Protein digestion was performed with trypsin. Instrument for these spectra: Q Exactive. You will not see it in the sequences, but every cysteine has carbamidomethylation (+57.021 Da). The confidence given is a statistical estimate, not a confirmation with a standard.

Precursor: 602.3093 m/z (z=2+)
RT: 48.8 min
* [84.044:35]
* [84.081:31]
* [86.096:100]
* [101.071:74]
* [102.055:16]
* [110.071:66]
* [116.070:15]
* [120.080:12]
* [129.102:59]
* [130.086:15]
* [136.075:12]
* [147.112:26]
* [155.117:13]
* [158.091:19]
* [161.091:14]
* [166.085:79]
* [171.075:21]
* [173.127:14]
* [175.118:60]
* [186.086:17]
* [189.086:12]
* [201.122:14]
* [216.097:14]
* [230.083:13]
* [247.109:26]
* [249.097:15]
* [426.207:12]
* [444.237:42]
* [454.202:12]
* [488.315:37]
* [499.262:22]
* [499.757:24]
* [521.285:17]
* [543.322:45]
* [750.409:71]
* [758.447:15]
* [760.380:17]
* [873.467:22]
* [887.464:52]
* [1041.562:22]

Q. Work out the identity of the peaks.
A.
175.118 y1 +R
488.315 y4 +SLI
750.409 y6 +FD
887.464 y7 +H
444.237 y7²⁺
189.086 b2 +ST
454.202 b4 +QH
158.091 y1-NH3
499.262 y8-H2O²⁺
499.757 y8-NH3²⁺
171.075 b2-H2O
161.091 a2
426.207 a4
173.127 internal SL-CO
201.122 internal SL
84.044 Imm-Q-NH3
86.096 Imm-L/I
101.071 Imm-Q
110.071 Imm-H
120.080 Imm-F

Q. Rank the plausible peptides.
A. STQHFDSLIR - firm